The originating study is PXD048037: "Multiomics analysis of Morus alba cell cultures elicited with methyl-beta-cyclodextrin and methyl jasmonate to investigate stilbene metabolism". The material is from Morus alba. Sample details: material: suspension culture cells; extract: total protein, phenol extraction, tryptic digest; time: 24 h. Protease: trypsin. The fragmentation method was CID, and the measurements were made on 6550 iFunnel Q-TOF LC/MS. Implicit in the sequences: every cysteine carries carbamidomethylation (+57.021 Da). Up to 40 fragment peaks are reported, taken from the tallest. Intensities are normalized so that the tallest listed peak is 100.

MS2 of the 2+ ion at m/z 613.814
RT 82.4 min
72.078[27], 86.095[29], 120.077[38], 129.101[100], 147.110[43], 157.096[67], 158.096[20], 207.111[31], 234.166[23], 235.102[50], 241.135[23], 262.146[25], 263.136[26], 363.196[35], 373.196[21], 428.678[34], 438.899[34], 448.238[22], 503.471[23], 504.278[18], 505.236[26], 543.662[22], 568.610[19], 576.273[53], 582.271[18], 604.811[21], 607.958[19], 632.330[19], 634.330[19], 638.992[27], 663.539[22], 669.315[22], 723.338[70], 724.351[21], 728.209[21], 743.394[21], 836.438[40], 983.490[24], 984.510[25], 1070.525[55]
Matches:
1) GVSFLFAGWDK, probability 99%
Mods: none
Elemental formula: C60H83N13O15
Matched intensity: 39%
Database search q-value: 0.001
Protein: Proteasome subunit alpha type (L484_017207, W9R3I6)
Observed mass: 1225.613 Da
Cleavage: one end was not made by the enzyme
Explained peaks: 86.10 is immonium L/I | 129.10 is a2 | 147.11 is y1 | 157.10 is b2 | 504.28 is b5 | 505.24 is y4 | 576.27 is y5 | 723.34 is y6 | 983.49 is y8 | 1070.53 is y9